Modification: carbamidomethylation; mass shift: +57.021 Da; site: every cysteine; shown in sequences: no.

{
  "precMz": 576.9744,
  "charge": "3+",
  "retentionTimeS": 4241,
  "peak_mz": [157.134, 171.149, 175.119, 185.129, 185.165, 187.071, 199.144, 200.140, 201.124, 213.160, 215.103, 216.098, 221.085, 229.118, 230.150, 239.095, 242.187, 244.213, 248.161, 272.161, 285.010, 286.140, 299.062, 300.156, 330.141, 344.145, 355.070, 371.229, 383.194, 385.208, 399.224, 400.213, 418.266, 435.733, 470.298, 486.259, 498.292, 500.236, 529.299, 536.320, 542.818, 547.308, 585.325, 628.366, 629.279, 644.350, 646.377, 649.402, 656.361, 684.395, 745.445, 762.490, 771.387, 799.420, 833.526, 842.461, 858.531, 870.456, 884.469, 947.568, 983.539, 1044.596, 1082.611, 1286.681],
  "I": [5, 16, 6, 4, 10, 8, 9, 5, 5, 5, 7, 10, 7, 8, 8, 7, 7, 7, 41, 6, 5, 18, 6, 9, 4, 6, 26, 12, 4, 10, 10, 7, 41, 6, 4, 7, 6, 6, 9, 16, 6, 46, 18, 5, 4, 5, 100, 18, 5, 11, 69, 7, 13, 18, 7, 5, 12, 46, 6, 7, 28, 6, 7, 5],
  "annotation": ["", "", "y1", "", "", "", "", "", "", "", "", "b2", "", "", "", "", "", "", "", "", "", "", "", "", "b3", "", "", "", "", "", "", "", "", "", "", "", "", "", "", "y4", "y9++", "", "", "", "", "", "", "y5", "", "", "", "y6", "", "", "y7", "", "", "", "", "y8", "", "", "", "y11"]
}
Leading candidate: TNNISDHNALLTIFR (90%)
Intensity explained: 10%
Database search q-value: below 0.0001
Residues the ladder does not order: T1-N2, S5-D6, T12-F14
Probably mixed in: LKEDVVDALVVEGITK, charge 3, m/z 576.67; its peaks: b2 242.187, y2 248.161, b3 371.229, y4 418.266, b4 486.259, y5 547.308, b5 585.325, y6 646.377, b6 684.395, y7 745.445, b7 799.420, y8 858.531, b8 870.456, b9 983.539, y10 1044.596, b10 1082.611

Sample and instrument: In terms of species, the sample is from Entamoeba histolytica HM-1:IMSS. The sample: strain: HM-1:IMSS; material: trophozoites; genotype: HA-EhRacM overexpression; treatment: DSP crosslinking; medium: BIS medium; extract: anti-HA co-immunoprecipitation eluate. The digest was prepared with trypsin. The instrument was Orbitrap Fusion Lumos.